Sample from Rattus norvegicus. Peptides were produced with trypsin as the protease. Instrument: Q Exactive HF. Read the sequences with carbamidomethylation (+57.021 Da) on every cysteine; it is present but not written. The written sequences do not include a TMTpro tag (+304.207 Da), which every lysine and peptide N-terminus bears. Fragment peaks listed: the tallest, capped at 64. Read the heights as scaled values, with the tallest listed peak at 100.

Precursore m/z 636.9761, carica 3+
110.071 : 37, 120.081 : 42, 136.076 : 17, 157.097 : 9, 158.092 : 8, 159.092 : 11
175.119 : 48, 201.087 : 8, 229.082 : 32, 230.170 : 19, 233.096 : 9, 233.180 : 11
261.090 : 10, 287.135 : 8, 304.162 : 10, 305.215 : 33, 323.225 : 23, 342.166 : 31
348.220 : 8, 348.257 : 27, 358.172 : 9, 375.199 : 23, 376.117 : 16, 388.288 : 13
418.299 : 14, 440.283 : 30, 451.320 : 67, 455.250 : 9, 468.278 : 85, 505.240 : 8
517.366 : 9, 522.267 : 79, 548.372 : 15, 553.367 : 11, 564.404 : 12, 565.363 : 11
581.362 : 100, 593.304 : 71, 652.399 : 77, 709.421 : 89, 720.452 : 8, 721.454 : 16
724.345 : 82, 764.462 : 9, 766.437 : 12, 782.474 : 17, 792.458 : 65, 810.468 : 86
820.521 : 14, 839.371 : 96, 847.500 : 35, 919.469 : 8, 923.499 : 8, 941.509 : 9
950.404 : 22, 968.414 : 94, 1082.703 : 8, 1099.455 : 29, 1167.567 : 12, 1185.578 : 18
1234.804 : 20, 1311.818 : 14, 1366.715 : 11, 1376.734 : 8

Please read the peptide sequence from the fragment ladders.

Converting the precursor at m/z 636.9761 (3+) to neutral mass gives 1907.906 Da.

Stepping through the y ions from the C-terminus, beginning from water plus a proton (19.018):
y1 175.119: +156.101 = R
y2 304.162: +129.043 = E
y3 375.199: +71.037 = A
y4 522.267: +147.068 = F
y5 593.304: +71.037 = A
y6 724.345: +131.041 = M
y7 839.371: +115.026 = D
y8 968.414: +129.043 = E
y9 1099.455: +131.041 = M
Remaining mass between the last y ion and MH+: 809.46 = a stretch that the mass alone does not identify

b series, N-terminal end first, starting from the mass of a proton (1.007):
b1 468.278: +467.271 = Y with the terminal +304.21
b2 581.362: +113.084 = L/I
b3 652.399: +71.037 = A
b4 709.421: +57.022 = G
b5 810.468: +101.047 = T
b6 941.509: +131.041 = M
b8 1185.578: +244.069 = perhaps D + E, or M(+15.99) + P (order unknown)

It matches YIAGTMEDMAFAER, which is 1907.908 Da by calculation. The mass differences alone cannot distinguish L from I.

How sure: firm, 99%
Marked peaks: 120.081 immonium F; 136.076 immonium Y; 158.092 y1-NH3; 175.119 y1; 201.087 int AE; 233.096 int TM; 261.090 int ME; 287.135 y2-NH3; 304.162 y2; 305.215 cleaved tag; 358.172 y3-NH3; 375.199 y3; 376.117 int MED; 440.283 a1; 468.278 b1; 505.240 y4-NH3; 522.267 y4; 553.367 a2; 581.362 b2; 593.304 y5; 652.399 b3; 709.421 b4; 724.345 y6; 782.474 a5; 792.458 b5-H2O; 810.468 b5; 839.371 y7; 923.499 b6-H2O; 941.509 b6; 950.404 y8-H2O; 968.414 y8; 1099.455 y9; 1167.567 b8-H2O; 1185.578 b8